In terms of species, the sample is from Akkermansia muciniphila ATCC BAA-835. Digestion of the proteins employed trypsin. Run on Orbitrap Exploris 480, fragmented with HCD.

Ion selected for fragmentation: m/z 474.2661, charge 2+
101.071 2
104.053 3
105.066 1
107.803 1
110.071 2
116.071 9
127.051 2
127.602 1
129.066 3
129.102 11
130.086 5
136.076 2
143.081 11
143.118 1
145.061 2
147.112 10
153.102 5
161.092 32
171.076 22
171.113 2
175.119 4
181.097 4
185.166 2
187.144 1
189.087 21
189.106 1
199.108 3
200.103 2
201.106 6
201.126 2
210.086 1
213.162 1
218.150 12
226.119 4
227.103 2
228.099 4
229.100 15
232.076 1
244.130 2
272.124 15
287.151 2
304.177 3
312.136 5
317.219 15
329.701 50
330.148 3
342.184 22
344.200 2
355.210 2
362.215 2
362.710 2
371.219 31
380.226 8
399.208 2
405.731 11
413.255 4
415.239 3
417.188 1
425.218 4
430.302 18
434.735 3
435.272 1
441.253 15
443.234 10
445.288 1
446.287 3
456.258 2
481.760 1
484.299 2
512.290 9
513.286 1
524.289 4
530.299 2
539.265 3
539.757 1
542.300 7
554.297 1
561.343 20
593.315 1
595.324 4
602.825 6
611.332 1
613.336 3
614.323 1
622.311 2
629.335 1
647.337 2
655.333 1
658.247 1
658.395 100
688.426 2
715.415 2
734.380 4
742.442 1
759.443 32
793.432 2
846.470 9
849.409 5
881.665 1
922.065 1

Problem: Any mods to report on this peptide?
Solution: Negative.

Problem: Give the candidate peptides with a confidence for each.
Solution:
- TSTPMIVAK | 0.99

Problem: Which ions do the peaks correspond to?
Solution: 147.112 y1 | 218.150 y2 | 317.219 y3 | 430.302 y4 | 561.343 y5 | 658.395 y6 | 329.701 y6++ | 759.443 y7 | 380.226 y7++ | 846.470 y8 | 189.087 b2 | 129.102 y1-H2O | 130.086 y1-NH3 | 201.126 y2-NH3 | 371.219 y7-H2O++ | 171.076 b2-H2O | 272.124 b3-H2O | 161.092 a2 | 143.118 internal-VA-CO | 171.113 internal-VA | 181.097 internal-TP-H2O | 199.108 internal-TP | 201.106 internal-PM-CO | 229.100 internal-PM | 312.136 internal-TPM-H2O | 330.148 internal-TPM | 342.184 internal-PMI | 344.200 internal-MIV | 415.239 internal-MIVA | 441.253 internal-PMIV | 443.234 internal-TPMI | 512.290 internal-PMIVA | 104.053 imm M
Further peaks fit a co-eluting peptide: AGCLDIDSSDKAAR (3+), giving 129.066 b2 | 175.119 y1 | 232.076 b3 | 445.288 y4 | 734.380 y7 | 849.409 y8